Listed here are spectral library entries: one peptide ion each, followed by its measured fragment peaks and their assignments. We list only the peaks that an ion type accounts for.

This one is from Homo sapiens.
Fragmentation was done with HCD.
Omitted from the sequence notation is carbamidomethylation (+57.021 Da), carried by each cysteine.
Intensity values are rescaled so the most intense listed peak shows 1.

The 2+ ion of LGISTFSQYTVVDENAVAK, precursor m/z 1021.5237
pk 120.080 0.64 <imm. F>
pk 129.102 0.75 <y1-18>
pk 143.118 0.34 <a2>
pk 147.113 0.49 <y1>
pk 171.113 0.40 <b2>
pk 201.123 0.41 <y2-17>
pk 216.098 0.32 <internal SQ>
pk 218.150 0.48 <y2>
pk 258.145 0.40 <internal GIS>
pk 317.219 0.33 <y3>
pk 353.218 0.32 <b4-18>
pk 371.230 0.31 <b4>
pk 388.256 0.37 <y4>
pk 430.157 0.31 <internal DENA>
pk 454.265 0.29 <b5-18>
pk 480.210 0.27 <internal SQYT>
pk 502.299 0.47 <y5>
pk 526.229 0.28 <internal FSQY>
pk 631.340 0.76 <y6>
pk 746.367 0.94 <y7>
pk 845.431 0.85 <y8>
pk 944.501 0.53 <y9>
pk 1045.554 0.98 <y10>
pk 1208.614 0.43 <y11>
pk 1319.651 0.30 <y12-17>
pk 1423.703 1.00 <y13>
pk 1570.777 0.42 <y14>
Chance of being right: 99%

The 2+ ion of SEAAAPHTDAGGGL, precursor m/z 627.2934
pk 110.072 0.10 <imm. H>
pk 132.102 0.33 <y1>
pk 143.082 0.08 <internal AA>
pk 189.087 0.67 <a2>
pk 189.124 0.26 <y2>
pk 201.087 0.08 <internal EA>
pk 217.082 1.00 <b2>
pk 235.119 0.16 <internal PH>
pk 288.119 0.52 <b3>
pk 303.166 0.08 <y4>
pk 341.146 0.09 <b4-18>
pk 359.156 0.20 <b4>
pk 430.194 0.11 <b5>
pk 451.194 0.07 <internal PHTD>
pk 522.231 0.12 <internal PHTDA>
pk 664.305 0.04 <b7>
pk 727.337 0.19 <y8>
pk 806.380 0.10 <y9-18>
pk 824.390 0.71 <y9>
pk 895.427 0.35 <y10>
pk 951.418 0.08 <b10>
pk 966.464 0.24 <y11>
pk 1008.438 0.10 <b11>
pk 1037.502 0.48 <y12>
pk 1065.461 0.11 <b12>
pk 1122.480 0.15 <b13>
Chance of being right: 99%